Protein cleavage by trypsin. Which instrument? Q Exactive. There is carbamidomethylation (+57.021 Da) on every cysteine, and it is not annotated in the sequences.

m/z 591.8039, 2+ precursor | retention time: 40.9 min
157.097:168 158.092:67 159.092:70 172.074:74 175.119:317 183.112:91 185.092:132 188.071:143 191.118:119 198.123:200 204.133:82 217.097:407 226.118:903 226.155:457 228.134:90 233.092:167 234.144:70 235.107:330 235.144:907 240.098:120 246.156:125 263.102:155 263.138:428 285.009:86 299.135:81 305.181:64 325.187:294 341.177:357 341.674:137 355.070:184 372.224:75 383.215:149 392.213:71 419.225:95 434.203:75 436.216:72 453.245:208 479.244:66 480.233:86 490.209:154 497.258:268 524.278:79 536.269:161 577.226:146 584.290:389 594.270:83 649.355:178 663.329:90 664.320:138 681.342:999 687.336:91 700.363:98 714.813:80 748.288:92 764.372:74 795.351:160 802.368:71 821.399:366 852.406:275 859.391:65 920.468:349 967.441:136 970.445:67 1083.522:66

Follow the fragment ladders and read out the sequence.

Precursor m/z 591.8039, charge 2+, neutral mass 1181.593 Da.

The y series is read from the C-terminus and starts from water plus a proton (19.018):
y2 234.144: +215.126 = a gap, perhaps K + S
y3 305.181: +71.037 = A
y4 392.213: +87.032 = S
y5 479.244: +87.031 = S
y6 536.269: +57.025 = G
y7 649.355: +113.086 = L/I
y8 764.372: +115.017 = D
y9 821.399: +57.027 = G
y10 920.468: +99.069 = V
y11 1083.522: +163.054 = Y
Intact peptide (MH+) less the final y ion: 99.08 = V

We read the b series from the N-terminus, starting from a proton (1.007):
b2 263.138: +262.131 = a gap, perhaps V + Y
b? 419.225: +156.087 = a gap, perhaps R, or G + V

Putting the steps together: VYVGDLGSSA(215.126 Da). This is not a full sequence. Each L may be isoleucine.

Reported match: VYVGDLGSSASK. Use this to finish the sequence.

Gap 215.126 -> SK (215.127)
Its calculated mass is 1181.593 Da, and the precursor gives 1181.593.

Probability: 99%
Fragment ions: {"y2": 234.144, "a2": 235.144, "b2": 263.138, "y3": 305.181, "y4": 392.213, "b4": 419.225, "y5": 479.244, "y6": 536.269, "y7": 649.355, "y8": 764.372, "y9": 821.399, "y10": 920.468, "y11": 1083.522}